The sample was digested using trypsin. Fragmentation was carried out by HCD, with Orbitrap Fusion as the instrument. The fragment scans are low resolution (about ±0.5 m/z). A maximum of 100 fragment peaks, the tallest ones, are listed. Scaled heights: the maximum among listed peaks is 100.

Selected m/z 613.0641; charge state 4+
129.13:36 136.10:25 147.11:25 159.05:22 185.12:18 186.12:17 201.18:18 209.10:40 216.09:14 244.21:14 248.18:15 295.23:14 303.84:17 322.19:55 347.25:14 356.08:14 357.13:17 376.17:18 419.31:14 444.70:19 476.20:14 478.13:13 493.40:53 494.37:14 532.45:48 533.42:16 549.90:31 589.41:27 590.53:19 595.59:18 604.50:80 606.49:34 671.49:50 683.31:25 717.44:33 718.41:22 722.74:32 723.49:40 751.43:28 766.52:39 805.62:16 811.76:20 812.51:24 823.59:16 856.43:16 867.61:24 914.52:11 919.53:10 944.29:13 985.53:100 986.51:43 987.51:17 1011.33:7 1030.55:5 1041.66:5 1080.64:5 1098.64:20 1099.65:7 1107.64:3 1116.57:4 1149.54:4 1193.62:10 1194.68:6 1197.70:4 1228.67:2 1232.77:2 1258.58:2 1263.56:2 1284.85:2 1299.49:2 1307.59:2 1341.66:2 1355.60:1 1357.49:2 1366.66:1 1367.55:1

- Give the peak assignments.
  147.11 -> y1 | 248.18 -> y2 | 751.43 -> y7 | 376.17 -> y7 2+ | 444.70 -> y8 2+ | 985.53 -> y9 | 493.40 -> y9 2+ | 1098.64 -> y10 | 1197.70 -> y11 | 1284.85 -> y12 | 1341.66 -> y13 | 671.49 -> y13 2+ | 722.74 -> y14 2+ | 766.52 -> y15 2+ | 823.59 -> y16 2+ | 209.10 -> b2 | 322.19 -> b3 | 419.31 -> b4 | 532.45 -> b5 | 589.41 -> b6 | 295.23 -> b6 2+ | 717.44 -> b7 | 129.13 -> y1-H2O | 533.42 -> b5 iso1 | 986.51 -> y9 iso1 | 1099.65 -> y10 iso1

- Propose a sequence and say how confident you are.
  AHLPLGQSNSCGSVLPHSLATMTK
Conf.: 0.99
Competing matches: none in contention

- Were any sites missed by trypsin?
  The peptide contains none.

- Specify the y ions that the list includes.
  y1, y2, y7, y8, y9, y10, y11, y12, y13, y14, y15 and y16.

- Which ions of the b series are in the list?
  b2, b3, b4, b5, b6 and b7.

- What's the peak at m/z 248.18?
  That peak, m/z 248.18, is y2: the last 2 residues (TK), charge 1+.